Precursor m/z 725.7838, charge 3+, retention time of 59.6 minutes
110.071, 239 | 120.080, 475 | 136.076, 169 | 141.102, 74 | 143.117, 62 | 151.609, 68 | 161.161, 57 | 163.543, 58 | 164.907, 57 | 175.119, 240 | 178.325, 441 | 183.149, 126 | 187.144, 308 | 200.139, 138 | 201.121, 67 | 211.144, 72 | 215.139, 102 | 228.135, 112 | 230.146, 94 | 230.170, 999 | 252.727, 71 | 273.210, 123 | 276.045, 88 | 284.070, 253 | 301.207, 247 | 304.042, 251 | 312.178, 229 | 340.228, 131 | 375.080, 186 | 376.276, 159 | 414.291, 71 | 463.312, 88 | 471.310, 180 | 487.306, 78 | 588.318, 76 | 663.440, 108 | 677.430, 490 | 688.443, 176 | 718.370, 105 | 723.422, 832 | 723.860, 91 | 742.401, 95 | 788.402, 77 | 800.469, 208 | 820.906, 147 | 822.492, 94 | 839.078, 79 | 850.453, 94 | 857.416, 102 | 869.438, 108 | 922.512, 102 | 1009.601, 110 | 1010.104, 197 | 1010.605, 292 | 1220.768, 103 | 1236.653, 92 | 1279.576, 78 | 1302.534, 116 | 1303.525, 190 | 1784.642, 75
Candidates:
1) [TMT6plex]-AIGISEPVK[TMT6plex]VPYSK[TMT6plex] (confidence 99%)
Chemical formula: C93[13C]12H174N19[15N]3O26
Mass error: +0.6 ppm
Share of listed intensity explained: 37%
Protein's organism: Homo sapiens
Measured neutral mass: 2174.330 Da
Stretches of unproven order: I4-E6, P7-K9, P11-Y12
Annotated peaks: 230.170 intact tag | 723.422 y4 | 677.430 b9++ | 301.207 b1 | 800.469 b6 | 471.310 b3 | 688.443 y8++ | 136.076 imm(Y) | 376.276 y1 | 273.210 a1 | 822.492 y5 | 463.312 y2 | 414.291 b2

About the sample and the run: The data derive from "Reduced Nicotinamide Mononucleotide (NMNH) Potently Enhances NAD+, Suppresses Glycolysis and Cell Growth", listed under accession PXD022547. Species sampled: Homo sapiens. Sample details: material: cultured cells. The proteins were cleaved with trypsin. Run on Orbitrap Fusion Lumos, fragmented with HCD.